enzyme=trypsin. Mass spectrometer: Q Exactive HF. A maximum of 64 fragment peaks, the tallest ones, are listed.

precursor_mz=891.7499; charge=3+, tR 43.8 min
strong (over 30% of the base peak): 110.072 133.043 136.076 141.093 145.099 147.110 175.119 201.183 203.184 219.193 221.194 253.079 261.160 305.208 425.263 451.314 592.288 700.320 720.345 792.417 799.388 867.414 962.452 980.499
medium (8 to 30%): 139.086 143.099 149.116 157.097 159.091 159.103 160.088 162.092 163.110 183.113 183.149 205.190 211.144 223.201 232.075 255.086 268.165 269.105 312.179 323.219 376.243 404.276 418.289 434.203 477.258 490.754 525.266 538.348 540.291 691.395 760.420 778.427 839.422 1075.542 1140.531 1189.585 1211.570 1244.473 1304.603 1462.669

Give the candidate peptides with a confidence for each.
1) [iTRAQ8plex]-GDDQFLC[Carbamidomethyl]AGTDNIYVC[Carbamidomethyl]DLHR: 0.99

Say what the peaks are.
867.414 (b5), 720.345 (b4), 962.452 (y7), 980.499 (b6), 175.119 (y1), 110.072 (H immonium), 799.388 (y6), 136.076 (Y immonium), 700.320 (y5), 592.288 (b3), 133.043 (C(cam) immonium), 425.263 (y3), 261.160 (int FL), 477.258 (b2), 839.422 (a5), 1140.531 (b7), 312.179 (y2), 1189.585 (y9), 1462.669 (y12), 1211.570 (b8), 232.075 (int C[Carbamidomethyl]A), 540.291 (y4), 1075.542 (y8), 1304.603 (y10)

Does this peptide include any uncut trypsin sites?
Missed sites: 0.

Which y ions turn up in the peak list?
y1, y2, y3, y4, y5, y6, y7, y8, y9, y10 and y12.

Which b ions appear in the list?
b2, b3, b4, b5, b6, b7 and b8.